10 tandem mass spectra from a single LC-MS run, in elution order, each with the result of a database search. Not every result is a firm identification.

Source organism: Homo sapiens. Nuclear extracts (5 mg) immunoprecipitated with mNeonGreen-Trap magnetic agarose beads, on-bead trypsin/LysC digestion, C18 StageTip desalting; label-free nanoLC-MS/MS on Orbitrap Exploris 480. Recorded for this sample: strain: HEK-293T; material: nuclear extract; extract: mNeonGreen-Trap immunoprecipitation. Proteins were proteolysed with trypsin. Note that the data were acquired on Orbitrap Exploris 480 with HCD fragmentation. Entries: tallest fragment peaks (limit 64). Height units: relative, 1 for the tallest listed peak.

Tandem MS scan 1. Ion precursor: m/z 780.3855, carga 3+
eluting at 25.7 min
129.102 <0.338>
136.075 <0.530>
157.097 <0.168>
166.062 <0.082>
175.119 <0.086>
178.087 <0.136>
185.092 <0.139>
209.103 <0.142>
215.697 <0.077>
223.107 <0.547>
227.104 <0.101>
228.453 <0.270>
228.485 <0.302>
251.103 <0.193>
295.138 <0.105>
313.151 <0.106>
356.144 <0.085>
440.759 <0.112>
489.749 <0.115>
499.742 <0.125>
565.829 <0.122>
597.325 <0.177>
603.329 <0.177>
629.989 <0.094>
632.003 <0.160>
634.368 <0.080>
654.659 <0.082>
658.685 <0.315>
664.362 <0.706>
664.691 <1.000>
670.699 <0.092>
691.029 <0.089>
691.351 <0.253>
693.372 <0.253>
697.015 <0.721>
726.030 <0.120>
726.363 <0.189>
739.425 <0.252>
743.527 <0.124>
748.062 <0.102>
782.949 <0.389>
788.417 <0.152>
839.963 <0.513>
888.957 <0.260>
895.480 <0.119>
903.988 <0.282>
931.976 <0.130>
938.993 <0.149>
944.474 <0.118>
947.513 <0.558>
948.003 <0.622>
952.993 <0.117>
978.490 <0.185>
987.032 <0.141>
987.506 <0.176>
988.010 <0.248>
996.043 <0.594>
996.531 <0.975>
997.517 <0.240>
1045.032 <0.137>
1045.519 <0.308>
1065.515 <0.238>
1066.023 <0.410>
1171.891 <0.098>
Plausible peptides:
1) YSPSQNSPIHHIPSRRS(+79.97)PAK (0.70)
2) YSPSQNSPIHHIPS(+79.97)RRSPAK (0.15)
3) anything else (0.15)
The site of the modification is ambiguous.
From protein: Bcl-2-associated transcription factor 1 (BCLAF1, Q9NYF8)
Peaks accounted for (first sequence):
* 978.490 = y8
* 489.749 = y8 2+
* 788.417 = y13 2+
* 888.957 = y15 2+
* 952.993 = y16 2+
* 1045.032 = y18 2+
* 726.030 = y19 3+
* 251.103 = b2
* 129.102 = y1-H2O
* 440.759 = y8-H3PO4 2+
* 565.829 = y10-H3PO4 2+
* 634.368 = y11-H3PO4 2+
* 739.425 = y13-H3PO4 2+
* 782.949 = y14-H3PO4 2+
* 839.963 = y15-H3PO4 2+
* 903.988 = y16-H3PO4 2+
* 944.474 = y16-NH3 2+
* 947.513 = y17-H3PO4 2+
* 987.506 = y17-H2O 2+
* 996.043 = y18-H3PO4 2+
* 223.107 = a2
* 313.151 = internal-PSQ
* 136.075 = imm Y
* 726.363 = y19 3+ M+1
* 988.010 = y17-H2O 2+ M+1

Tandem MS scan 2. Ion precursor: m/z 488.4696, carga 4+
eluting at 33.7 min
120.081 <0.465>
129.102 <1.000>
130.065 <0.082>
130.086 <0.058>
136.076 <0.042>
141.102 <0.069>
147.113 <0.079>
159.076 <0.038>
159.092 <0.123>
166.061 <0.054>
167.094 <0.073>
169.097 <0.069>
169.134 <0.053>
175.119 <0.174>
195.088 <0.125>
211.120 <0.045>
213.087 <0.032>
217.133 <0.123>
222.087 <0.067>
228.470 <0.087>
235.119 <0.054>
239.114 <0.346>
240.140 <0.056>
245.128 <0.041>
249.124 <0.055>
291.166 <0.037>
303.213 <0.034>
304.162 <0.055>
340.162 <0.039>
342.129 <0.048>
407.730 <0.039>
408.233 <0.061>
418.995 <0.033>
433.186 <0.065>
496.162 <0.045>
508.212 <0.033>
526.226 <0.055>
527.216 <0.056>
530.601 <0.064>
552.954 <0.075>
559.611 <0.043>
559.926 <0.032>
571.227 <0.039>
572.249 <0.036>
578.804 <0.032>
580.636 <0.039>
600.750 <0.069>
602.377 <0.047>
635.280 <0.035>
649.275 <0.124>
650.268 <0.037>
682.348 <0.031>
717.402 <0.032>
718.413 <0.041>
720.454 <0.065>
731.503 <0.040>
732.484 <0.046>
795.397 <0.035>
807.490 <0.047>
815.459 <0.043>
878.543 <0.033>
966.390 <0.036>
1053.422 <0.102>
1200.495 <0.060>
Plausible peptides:
1) THTGEKPFKC(+31.99)PYCDHR (0.20)
2) THTGEKPFKCPYC(+31.99)DHR (0.20)
3) anything else (0.60)
The site of the modification is ambiguous.
Peaks accounted for (first sequence):
* 175.119 = y1
* 1053.422 = y8
* 527.216 = y8 2+
* 1200.495 = y9
* 600.750 = y9 2+
* 649.275 = y10 2+
* 433.186 = y10 3+
* 239.114 = b2
* 340.162 = b3
* 526.226 = b5
* 508.212 = b5-H2O
* 211.120 = a2
* 120.081 = imm F
* 136.076 = imm Y

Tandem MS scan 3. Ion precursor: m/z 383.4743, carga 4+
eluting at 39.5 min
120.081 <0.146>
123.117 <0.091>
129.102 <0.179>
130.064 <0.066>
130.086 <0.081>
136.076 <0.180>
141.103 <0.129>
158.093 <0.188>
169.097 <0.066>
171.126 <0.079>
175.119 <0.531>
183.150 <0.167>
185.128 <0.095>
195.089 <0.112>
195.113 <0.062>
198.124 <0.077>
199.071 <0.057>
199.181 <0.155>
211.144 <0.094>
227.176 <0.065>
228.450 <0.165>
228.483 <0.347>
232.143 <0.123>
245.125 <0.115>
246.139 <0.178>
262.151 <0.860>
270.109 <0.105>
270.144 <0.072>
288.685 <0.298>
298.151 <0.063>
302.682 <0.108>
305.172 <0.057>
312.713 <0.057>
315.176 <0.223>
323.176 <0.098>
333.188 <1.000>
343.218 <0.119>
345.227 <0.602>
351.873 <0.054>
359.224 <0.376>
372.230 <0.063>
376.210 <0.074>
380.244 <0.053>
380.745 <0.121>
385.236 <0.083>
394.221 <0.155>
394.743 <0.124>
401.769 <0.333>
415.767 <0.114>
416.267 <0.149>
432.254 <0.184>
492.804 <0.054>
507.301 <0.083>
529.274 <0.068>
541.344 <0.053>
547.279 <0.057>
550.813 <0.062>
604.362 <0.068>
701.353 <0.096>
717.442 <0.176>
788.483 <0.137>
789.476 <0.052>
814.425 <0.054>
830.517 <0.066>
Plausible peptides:
1) HGKAPILIAT(-18.01)DVASR (0.75)
2) HGKAPILIATD(-18.01)VASR (0.10)
3) anything else (0.15)
The site of the modification is ambiguous.
From protein: Probable ATP-dependent RNA helicase DDX5 (DDX5, P17844)
Peaks accounted for (first sequence):
* 175.119 = y1
* 262.151 = y2
* 333.188 = y3
* 432.254 = y4
* 547.279 = y5
* 701.353 = y7
* 195.089 = b2
* 323.176 = b3
* 394.221 = b4
* 246.139 = b5 2+
* 604.362 = b6
* 302.682 = b6 2+
* 717.442 = b7
* 359.224 = b7 2+
* 830.517 = b8
* 415.767 = b8 2+
* 492.804 = b10 2+
* 158.093 = y1-NH3
* 245.125 = y2-NH3
* 315.176 = y3-H2O
* 529.274 = y5-H2O
* 305.172 = b3-H2O
* 376.210 = b4-H2O
* 141.103 = internal-AP-CO
* 169.097 = internal-AP
* 183.150 = internal-PI-CO
* 185.128 = internal-IA
* 199.071 = internal-T(-18.01)D
* 199.181 = internal-IL-CO
* 211.144 = internal-PI
* 227.176 = internal-IL
* 270.109 = internal-AT(-18.01)D

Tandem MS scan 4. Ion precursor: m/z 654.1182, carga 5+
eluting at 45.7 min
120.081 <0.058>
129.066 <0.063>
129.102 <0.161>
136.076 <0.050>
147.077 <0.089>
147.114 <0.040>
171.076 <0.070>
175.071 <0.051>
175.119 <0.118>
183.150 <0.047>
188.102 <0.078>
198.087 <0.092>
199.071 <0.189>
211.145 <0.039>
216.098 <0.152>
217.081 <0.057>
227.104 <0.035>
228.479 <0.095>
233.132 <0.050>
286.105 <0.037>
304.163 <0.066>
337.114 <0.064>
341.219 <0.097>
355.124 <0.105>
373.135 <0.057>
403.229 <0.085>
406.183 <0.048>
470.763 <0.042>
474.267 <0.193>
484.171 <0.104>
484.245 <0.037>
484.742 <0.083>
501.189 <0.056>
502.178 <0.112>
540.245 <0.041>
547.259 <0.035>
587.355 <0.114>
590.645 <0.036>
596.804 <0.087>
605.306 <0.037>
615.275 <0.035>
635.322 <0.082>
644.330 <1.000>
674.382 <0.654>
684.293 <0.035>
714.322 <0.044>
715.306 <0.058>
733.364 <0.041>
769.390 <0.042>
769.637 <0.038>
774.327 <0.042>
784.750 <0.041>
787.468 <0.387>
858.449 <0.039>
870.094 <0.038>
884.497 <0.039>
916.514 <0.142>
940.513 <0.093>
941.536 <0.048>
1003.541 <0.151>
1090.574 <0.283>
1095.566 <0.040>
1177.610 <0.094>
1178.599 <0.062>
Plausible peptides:
1) SSEEILHLLDNGNKNRTQHPTDMNATSSR picked at isotope +1 (0.40)
2) anything else (0.60)
Peaks accounted for:
* 175.119 = y1
* 635.322 = y6
* 540.245 = y10 2+
* 406.183 = y11 3+
* 175.071 = b2
* 714.322 = y13-H2O 2+
* 286.105 = b3-H2O
* 147.077 = a2

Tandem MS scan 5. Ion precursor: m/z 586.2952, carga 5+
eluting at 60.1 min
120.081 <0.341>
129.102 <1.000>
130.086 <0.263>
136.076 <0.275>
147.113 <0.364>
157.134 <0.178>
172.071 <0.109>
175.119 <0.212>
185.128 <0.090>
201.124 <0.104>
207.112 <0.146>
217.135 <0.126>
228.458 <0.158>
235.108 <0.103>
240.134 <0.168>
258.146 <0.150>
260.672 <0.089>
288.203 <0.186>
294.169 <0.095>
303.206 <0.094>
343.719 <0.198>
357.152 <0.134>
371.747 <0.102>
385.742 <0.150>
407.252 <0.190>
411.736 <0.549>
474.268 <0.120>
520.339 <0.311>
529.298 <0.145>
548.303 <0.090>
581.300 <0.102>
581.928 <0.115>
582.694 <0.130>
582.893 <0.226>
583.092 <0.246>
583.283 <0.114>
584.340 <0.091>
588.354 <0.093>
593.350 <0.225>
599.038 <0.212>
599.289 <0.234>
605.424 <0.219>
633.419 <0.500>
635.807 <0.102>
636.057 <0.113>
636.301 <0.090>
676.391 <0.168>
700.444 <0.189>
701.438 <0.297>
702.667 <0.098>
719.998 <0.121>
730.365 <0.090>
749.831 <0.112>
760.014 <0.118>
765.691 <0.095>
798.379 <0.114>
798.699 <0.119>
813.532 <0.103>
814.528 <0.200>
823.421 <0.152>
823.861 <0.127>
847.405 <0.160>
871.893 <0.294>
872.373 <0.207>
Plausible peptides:
1) RHILIHTGEKPFECD(-18.01)ICDM(+15.99)RFIQK (0.15)
2) RHILIHTGEKPFECDICD(-18.01)M(+15.99)RFIQK (0.15)
3) RHILIHTGEKPFE(-18.01)CDICDM(+15.99)RFIQK (0.10)
4) anything else (0.60)
The site of the modification is ambiguous.
Peaks accounted for (first sequence):
* 147.113 = y1
* 749.831 = y12 2+
* 871.893 = y14 2+
* 719.998 = y18 3+
* 765.691 = y19 3+
* 294.169 = b2
* 407.252 = b3
* 520.339 = b4
* 260.672 = b4 2+
* 633.419 = b5
* 385.742 = b6 2+
* 529.298 = b9 2+
* 593.350 = b10 2+
* 798.379 = b20 3+
* 847.405 = b21 3+
* 129.102 = y1-H2O
* 130.086 = y1-NH3
* 258.146 = y2-NH3
* 584.340 = b10-H2O 2+
* 605.424 = a5
* 582.694 = p-H2O 5+
* 582.893 = p-NH3 5+
* 120.081 = imm F
* 583.092 = p-NH3 5+ M+1

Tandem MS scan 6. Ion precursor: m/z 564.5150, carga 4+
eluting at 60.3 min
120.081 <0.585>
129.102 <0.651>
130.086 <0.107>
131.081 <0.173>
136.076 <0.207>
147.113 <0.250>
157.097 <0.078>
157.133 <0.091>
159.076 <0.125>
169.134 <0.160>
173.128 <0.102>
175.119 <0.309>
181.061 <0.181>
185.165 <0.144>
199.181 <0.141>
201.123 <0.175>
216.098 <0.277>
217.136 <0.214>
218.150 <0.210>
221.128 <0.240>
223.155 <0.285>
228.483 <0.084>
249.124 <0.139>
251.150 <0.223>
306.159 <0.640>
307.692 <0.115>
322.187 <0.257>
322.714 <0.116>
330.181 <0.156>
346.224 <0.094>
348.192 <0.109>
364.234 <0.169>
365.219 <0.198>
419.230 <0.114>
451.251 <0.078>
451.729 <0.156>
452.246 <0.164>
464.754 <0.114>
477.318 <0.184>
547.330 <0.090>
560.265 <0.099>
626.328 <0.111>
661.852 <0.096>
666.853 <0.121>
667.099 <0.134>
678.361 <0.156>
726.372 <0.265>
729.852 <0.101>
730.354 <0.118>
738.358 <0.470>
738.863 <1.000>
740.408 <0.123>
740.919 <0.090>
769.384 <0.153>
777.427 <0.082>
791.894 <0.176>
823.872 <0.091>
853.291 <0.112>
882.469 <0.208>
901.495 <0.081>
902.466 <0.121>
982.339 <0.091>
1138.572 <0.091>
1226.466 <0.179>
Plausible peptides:
1) HILIHTGEKPFECD(-18.01)ICDM(+15.99)R (0.40)
2) HILIHTGEKPFECDICD(-18.01)M(+15.99)R (0.40)
3) anything else (0.20)
The site of the modification is ambiguous.
Peaks accounted for (first sequence):
* 175.119 = y1
* 853.291 = y7
* 982.339 = y8
* 1226.466 = y10
* 251.150 = b2
* 364.234 = b3
* 477.318 = b4
* 307.692 = b5 2+
* 901.495 = b8
* 451.251 = b8 2+
* 346.224 = b3-H2O
* 223.155 = a2
* 560.265 = p-NH3 4+
* 120.081 = imm F

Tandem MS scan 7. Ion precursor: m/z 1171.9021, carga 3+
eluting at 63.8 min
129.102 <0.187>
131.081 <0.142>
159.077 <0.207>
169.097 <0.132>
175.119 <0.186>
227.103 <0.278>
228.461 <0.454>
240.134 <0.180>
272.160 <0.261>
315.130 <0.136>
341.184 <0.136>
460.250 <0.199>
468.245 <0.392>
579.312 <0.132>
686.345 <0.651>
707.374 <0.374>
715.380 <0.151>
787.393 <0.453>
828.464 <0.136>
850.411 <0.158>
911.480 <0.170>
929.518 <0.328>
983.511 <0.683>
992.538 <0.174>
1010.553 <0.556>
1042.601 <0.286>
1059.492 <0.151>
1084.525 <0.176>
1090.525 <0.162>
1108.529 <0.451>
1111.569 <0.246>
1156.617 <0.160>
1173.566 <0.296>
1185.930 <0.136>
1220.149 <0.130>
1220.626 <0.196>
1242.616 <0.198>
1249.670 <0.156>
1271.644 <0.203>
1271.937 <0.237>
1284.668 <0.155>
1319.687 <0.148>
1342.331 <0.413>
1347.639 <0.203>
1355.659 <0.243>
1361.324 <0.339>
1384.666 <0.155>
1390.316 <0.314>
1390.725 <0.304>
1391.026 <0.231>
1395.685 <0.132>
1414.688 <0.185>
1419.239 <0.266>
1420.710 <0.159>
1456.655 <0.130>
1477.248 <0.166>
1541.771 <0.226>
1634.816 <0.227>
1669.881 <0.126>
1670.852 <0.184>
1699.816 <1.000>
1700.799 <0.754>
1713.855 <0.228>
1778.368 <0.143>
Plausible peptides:
1) S(+79.97)SVKTPETVVPAAPELQPSTSTDQPVTPEPTSR (0.40)
2) SSVKT(+79.97)PETVVPAAPELQPSTSTDQPVTPEPTSR (0.30)
3) SS(+79.97)VKTPETVVPAAPELQPSTSTDQPVTPEPTSR (0.15)
4) anything else (0.15)
The site of the modification is ambiguous.
From protein: Mediator of DNA damage checkpoint protein 1 (MDC1, Q14676)
Peaks accounted for (first sequence):
* 175.119 = y1
* 460.250 = y4
* 686.345 = y6
* 787.393 = y7
* 983.511 = y9
* 1111.569 = y10
* 1414.688 = y13
* 1699.816 = y16
* 850.411 = y16 2+
* 1108.529 = b10
* 1347.639 = b13
* 911.480 = b9-H3PO4
* 1010.553 = b10-H3PO4
* 1090.525 = b10-H2O
* 1249.670 = b13-H3PO4
* 1355.659 = b26-NH3 2+
* 240.134 = internal-PAA
* 468.245 = internal-PELQ
* 579.312 = internal-PAAPEL

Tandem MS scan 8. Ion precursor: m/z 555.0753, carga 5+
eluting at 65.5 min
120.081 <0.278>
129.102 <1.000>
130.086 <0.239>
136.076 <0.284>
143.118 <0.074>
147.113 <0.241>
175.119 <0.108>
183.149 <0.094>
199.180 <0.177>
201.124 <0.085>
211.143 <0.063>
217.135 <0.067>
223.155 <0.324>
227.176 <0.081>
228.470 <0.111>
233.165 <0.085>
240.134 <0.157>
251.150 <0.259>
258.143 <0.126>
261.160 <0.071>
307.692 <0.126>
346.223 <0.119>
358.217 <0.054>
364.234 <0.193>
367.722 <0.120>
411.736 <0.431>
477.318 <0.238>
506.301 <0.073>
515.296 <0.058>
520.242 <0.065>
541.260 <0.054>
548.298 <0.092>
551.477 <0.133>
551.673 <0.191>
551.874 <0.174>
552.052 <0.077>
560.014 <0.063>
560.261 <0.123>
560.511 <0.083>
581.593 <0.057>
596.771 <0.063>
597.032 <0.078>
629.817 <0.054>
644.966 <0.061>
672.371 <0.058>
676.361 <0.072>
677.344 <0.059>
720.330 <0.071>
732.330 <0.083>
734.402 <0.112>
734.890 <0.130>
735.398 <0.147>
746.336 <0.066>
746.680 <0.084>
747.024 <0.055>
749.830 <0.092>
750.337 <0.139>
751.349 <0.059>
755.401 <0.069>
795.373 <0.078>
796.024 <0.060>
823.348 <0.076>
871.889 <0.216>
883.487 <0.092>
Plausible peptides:
1) HILIHTGEKPFECDICD(-18.01)M(+15.99)RFIQK (0.30)
2) HILIHTGEKPFECD(-18.01)ICDM(+15.99)RFIQK (0.30)
3) HILIHTGEKPFE(-18.01)CDICDM(+15.99)RFIQK (0.15)
4) anything else (0.25)
The site of the modification is ambiguous.
Peaks accounted for (first sequence):
* 147.113 = y1
* 749.830 = y12 2+
* 871.889 = y14 2+
* 581.593 = y14 3+
* 251.150 = b2
* 364.234 = b3
* 477.318 = b4
* 307.692 = b5 2+
* 358.217 = b6 2+
* 515.296 = b9 2+
* 795.373 = b20 3+
* 129.102 = y1-H2O
* 130.086 = y1-NH3
* 258.143 = y2-NH3
* 883.487 = b8-H2O
* 223.155 = a2
* 551.477 = p-H2O 5+
* 551.673 = p-NH3 5+
* 120.081 = imm F
* 551.874 = p-NH3 5+ M+1
* 750.337 = y12 2+ M+1

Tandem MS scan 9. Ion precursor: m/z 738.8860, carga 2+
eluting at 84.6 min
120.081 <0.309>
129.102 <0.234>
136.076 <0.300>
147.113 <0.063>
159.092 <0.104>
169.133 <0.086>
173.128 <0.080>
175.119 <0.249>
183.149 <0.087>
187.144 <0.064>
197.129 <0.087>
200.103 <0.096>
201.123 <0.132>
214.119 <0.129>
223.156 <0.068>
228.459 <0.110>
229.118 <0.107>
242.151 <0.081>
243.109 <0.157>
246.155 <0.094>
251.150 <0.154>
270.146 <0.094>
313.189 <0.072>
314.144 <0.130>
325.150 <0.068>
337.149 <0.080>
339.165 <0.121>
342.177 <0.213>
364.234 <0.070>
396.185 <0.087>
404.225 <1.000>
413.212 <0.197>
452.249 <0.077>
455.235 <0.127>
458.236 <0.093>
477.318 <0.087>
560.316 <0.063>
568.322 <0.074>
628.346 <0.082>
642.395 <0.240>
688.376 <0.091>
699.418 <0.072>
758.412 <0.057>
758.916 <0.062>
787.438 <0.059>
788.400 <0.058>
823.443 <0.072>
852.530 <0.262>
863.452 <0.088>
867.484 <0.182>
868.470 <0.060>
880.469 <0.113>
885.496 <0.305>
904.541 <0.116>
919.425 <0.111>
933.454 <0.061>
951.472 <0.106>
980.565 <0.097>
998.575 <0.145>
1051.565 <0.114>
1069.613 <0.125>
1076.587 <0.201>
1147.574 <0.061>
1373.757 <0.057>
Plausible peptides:
1) VNQAIWLLC(+31.99)TGAR (0.45)
2) VNQAIW(+31.99)LLCTGAR (0.40)
3) anything else (0.15)
The site of the modification is ambiguous.
From protein: Small ribosomal subunit protein uS7 (RPS5, P46782)
Peaks accounted for (first sequence):
* 175.119 = y1
* 246.155 = y2
* 404.225 = y4
* 951.472 = y8
* 214.119 = b2
* 342.177 = b3
* 413.212 = b4
* 933.454 = y8-H2O
* 325.150 = b3-NH3
* 396.185 = b4-NH3
* 313.189 = internal-QAI
* 314.144 = internal-NQA
* 159.092 = imm W

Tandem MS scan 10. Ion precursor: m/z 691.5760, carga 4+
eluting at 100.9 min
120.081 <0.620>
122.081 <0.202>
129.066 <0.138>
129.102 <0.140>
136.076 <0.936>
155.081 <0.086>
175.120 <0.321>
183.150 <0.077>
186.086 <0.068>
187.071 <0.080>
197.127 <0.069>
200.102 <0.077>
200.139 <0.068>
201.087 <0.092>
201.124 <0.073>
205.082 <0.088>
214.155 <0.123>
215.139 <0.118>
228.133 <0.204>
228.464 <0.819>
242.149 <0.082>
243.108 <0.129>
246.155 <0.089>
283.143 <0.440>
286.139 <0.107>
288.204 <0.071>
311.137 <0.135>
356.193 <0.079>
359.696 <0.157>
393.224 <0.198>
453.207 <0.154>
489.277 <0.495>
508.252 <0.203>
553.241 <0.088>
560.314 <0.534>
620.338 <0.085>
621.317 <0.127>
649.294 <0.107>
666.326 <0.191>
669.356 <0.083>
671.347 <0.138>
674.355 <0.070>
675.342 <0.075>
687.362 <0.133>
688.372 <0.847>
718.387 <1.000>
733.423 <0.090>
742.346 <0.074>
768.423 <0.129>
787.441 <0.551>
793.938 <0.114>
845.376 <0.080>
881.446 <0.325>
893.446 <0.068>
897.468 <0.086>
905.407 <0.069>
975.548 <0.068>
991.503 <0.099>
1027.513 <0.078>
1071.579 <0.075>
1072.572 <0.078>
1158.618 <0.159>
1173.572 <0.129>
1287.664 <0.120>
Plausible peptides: unidentified